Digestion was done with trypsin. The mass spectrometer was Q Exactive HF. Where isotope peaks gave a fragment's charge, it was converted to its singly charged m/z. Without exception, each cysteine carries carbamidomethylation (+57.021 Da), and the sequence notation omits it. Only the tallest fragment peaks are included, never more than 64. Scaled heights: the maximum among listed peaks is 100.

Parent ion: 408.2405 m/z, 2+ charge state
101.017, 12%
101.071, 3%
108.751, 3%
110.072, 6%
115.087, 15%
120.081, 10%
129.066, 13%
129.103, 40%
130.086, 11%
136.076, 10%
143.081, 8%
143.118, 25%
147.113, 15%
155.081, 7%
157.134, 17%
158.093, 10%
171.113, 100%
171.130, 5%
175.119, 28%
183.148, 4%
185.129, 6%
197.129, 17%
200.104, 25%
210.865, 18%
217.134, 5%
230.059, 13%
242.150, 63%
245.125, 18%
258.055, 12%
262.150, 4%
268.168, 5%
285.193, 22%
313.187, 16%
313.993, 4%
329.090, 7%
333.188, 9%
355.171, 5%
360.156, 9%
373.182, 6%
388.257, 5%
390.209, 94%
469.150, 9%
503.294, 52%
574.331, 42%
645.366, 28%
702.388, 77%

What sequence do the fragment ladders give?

At charge 2+, a precursor m/z of 408.2405 gives a neutral mass of 814.466 Da.

Series: y; read from: C-terminus; start: water plus a proton (19.018):
y1 175.119: +156.101 = R
y2 262.150: +87.031 = S
y3 333.188: +71.038 = A
y4 390.209: +57.021 = G
y5 503.294: +113.085 = L/I
y6 574.331: +71.037 = A
y7 645.366: +71.035 = A
y8 702.388: +57.022 = G
Spacing between the final y ion and MH+: 113.09 = L/I

From the N-terminus, the b series, with one proton (1.007) as its origin:
b2 171.113: +170.106 = possibly A + V, or G + L/I (order not shown)
b3 242.150: +71.037 = A
b4 313.187: +71.037 = A

Assigned peptide LGAALGASR, theoretical mass 814.466 Da. Telling L from I takes more than these masses.

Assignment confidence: 99%
Ions assigned: GA-CO internal (101.071); AA-CO internal (115.087); GA internal (129.066); AA internal (143.081); a2 (143.118); AL-CO internal (157.134); y1-NH3 (158.093); b2 (171.113); y1 (175.119); AL internal (185.129); GAA internal (200.104); b3 (242.150); y2-NH3 (245.125); y2 (262.150); a4 (285.193); b4 (313.187); y3 (333.188); y4-NH3 (373.182); y4 (390.209); y5 (503.294); y6 (574.331); y7 (645.366); y8 (702.388)